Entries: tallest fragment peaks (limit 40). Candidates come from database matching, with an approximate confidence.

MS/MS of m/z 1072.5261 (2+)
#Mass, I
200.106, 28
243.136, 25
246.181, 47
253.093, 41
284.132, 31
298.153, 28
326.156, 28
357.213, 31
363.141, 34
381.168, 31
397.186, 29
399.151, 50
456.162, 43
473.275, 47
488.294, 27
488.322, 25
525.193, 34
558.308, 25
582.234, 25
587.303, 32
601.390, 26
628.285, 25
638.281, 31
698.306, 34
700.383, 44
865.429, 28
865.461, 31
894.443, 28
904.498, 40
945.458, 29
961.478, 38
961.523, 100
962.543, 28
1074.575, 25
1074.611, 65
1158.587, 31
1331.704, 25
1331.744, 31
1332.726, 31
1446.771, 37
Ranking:
1) GAAASGPGEDGSLLGSSEILEVK - 0.90
Elemental formula: C90H150N24O36
Calculated monoisotopic mass: 2143.0645 Da
Precursor mass error: -12.5 ppm
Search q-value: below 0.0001
Source protein: Zinc finger and SCAN domain-containing protein 10 (ZSCAN10, Q96SZ4)
Taxon: Homo sapiens
Neutral mass: 2143.038 Da
Explained peaks: [(961.523, "y9+"), (1074.611, "y10+"), (399.151, "PGED internal"), (246.181, "y2+"), (904.498, "y8+"), (1446.771, "y14+"), (698.306, "b9+"), (865.461, "y17++"), (1331.744, "y13+"), (357.213, "y3-H2O+"), (397.186, "b6-H2O+"), (200.106, "b3+"), (601.390, "y5+")]

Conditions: Material from Homo sapiens was analysed. Sample details: material: induced pluripotent stem cells; strain: 32R1-P32. Proteolysis: trypsin. Instrument | TripleTOF 5600.